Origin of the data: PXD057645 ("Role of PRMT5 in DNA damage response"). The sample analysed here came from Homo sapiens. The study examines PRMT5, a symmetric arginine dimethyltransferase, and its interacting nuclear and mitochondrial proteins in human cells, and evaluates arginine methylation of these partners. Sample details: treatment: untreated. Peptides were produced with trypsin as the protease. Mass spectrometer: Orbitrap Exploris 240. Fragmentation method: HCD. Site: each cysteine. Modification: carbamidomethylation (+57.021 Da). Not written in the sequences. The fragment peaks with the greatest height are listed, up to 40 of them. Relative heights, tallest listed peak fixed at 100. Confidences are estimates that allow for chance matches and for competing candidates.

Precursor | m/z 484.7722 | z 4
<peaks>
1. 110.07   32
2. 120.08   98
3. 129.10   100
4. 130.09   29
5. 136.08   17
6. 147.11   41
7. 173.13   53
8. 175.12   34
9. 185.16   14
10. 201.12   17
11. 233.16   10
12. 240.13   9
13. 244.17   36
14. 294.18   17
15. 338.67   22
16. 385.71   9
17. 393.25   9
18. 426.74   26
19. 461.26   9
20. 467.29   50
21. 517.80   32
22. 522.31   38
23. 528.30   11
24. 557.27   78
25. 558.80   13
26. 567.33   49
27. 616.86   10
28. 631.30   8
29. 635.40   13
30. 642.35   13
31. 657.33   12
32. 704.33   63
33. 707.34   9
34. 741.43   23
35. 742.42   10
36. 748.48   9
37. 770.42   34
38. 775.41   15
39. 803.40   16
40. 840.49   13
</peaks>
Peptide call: IRDGDFVVLKREDVFK
P(correct): 0.99
PTMs: none
Elemental formula: C88H142N24O25
Theoretical neutral mass: 1935.0578 Da
Precursor mass error: +1.0 ppm
Share of listed intensity explained: 52%
Source protein: tRNA (adenine(58)-N(1))-methyltransferase non-catalytic subunit TRM6 (TRMT6, Q9UJA5)
Taxon: Homo sapiens
Ions assigned: {"129.10": "y1-H2O", "120.08": "immonium F", "557.27": "b5", "704.33": "b6", "567.33": "y9 2+", "147.11": "y1", "517.80": "y8 2+", "130.09": "y1-NH3", "294.18": "y2", "803.40": "b7", "775.41": "y6-H2O", "616.86": "y10 2+", "393.25": "y3", "461.26": "y7 2+"}